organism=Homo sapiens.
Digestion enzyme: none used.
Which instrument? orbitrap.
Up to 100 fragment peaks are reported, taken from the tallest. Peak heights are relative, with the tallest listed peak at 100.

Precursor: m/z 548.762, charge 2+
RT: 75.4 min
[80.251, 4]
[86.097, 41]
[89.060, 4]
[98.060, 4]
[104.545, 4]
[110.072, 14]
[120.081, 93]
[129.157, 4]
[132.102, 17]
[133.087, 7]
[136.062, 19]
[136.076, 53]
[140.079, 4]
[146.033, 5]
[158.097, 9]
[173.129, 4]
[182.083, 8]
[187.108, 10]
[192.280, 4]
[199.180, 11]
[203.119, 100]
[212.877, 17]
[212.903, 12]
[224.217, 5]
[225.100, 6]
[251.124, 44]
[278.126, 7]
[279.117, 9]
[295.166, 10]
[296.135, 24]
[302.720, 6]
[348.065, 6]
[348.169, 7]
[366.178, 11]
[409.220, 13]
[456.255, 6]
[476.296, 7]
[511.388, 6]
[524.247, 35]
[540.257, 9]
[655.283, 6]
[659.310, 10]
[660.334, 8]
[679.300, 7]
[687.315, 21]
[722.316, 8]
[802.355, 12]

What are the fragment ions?
| m/z | ion |
|---|---|
| 132.102 | y1 |
| 295.166 | y2 |
| 660.334 | y5 |
| 279.117 | b2 |
| 802.355 | b7 |
| 251.124 | a2 |
| 540.257 | p-NH3²⁺ |
| 225.100 | int. SH |
| 278.126 | int. ASH-H2O |
| 296.135 | int. ASH |
| 366.178 | int. HLD |
| 409.220 | int. ASHL |
| 86.097 | immonium L/I |
| 110.072 | immonium H |
| 120.081 | immonium F |
| 136.076 | immonium Y |

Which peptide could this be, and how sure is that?
1) FMASHLDYL, 98%

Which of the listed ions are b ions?
b2 and b7.

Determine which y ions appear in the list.
y1, y2 and y5.

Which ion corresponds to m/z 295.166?
For m/z 295.166, the assignment is y2: the last 2 residues (YL), charge 1+.